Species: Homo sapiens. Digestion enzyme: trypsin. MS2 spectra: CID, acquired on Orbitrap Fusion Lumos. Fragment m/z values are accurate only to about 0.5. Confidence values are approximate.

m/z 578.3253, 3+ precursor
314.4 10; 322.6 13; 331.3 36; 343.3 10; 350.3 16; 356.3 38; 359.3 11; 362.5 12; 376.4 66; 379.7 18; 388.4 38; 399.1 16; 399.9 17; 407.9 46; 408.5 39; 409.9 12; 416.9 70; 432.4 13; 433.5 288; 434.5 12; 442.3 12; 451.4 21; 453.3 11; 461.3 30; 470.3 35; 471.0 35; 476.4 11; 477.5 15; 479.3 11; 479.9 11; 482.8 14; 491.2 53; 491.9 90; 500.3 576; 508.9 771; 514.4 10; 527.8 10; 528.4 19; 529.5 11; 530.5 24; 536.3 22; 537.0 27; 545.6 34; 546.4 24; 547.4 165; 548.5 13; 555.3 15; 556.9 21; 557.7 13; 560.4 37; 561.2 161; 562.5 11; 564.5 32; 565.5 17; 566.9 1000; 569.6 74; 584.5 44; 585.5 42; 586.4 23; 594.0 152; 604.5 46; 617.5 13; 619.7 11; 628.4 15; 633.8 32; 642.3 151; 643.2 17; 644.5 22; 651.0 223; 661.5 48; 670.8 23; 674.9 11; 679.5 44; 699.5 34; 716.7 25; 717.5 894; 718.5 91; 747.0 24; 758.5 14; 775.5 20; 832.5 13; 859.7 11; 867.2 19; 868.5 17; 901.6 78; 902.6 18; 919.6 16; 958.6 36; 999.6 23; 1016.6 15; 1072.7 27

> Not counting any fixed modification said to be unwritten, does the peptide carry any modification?
Yes, report a TMT 6/10/11-plex tag on the N-terminus and a TMT 6/10/11-plex tag on K13.

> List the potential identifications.
1) (+229.16)-ISSSLPSGNNNGK(+229.16) [firm, 99%]

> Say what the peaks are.
| m/z | ion |
|---|---|
| 331.3 | y4++ |
| 376.4 | y1 |
| 416.9 | y6++ |
| 433.5 | y2 |
| 434.5 | y2 isotope |
| 508.9 | y8++ |
| 537.0 | b9++ |
| 547.4 | y3 |
| 548.5 | y3 isotope |
| 594.0 | b10++ |
| 604.5 | b4 |
| 642.3 | b11-H2O++ or b11-NH3++ |
| 644.5 | y4-NH3 |
| 651.0 | b11++ |
| 661.5 | y4 |
| 679.5 | b12++ |
| 699.5 | b5-H2O |
| 717.5 | b5 |
| 718.5 | b5 isotope |
| 901.6 | b7 |
| 902.6 | b7 isotope |
| 958.6 | b8 |
| 999.6 | y8-NH3 |
| 1072.7 | b9 |